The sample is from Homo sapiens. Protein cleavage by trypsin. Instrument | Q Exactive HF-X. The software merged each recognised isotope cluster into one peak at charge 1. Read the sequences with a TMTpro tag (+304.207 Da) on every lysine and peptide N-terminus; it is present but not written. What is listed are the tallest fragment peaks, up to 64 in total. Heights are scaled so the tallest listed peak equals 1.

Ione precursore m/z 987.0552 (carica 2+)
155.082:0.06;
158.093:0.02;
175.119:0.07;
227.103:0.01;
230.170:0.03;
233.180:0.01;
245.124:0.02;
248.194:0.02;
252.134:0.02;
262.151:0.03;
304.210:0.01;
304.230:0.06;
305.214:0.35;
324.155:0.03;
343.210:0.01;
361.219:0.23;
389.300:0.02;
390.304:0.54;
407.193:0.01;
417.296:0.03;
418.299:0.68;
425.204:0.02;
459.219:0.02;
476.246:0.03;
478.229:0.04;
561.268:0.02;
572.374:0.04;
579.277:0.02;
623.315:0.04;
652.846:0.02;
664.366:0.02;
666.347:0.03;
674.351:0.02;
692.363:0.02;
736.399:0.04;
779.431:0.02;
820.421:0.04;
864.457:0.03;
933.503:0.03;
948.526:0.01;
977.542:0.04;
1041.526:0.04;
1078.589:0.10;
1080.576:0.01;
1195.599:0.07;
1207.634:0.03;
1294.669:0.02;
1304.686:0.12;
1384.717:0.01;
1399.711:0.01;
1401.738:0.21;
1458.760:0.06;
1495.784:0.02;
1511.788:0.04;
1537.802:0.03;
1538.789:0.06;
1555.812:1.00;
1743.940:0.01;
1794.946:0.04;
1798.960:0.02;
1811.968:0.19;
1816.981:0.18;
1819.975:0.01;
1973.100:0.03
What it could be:
- IPGPPETLQIFDVSR: confident
Modified residues: only the fixed ones
Precursor mass error: +0.2 ppm
Protein: Titin (TTN, Q8WZ42)
Measured neutral mass: 1972.096 Da
Order not shown by the fragments: none
Peak labels:
mz,ion
155.082,int. PG
158.093,y1-NH3
175.119,y1
227.103,int. PE
245.124,y2-NH3
252.134,int. PGP
262.151,y2
305.214,cleaved tag
324.155,int. PPE
343.210,y3-H2O
361.219,y3
390.304,a1
418.299,b1
425.204,int. PPET
459.219,y4-NH3
476.246,y4
478.229,int. PGPPE
572.374,b3
579.277,int. PGPPET
623.315,y5
652.846,y11 2+
666.347,int. PPETLQ
692.363,y12-H2O 2+
736.399,y6
864.457,y7
977.542,y8
1078.589,y9
1207.634,y10
1304.686,y11
1384.717,y12-NH3
1401.738,y12
1458.760,y13
1537.802,y14-H2O
1538.789,y14-NH3
1555.812,y14
1973.100,precursor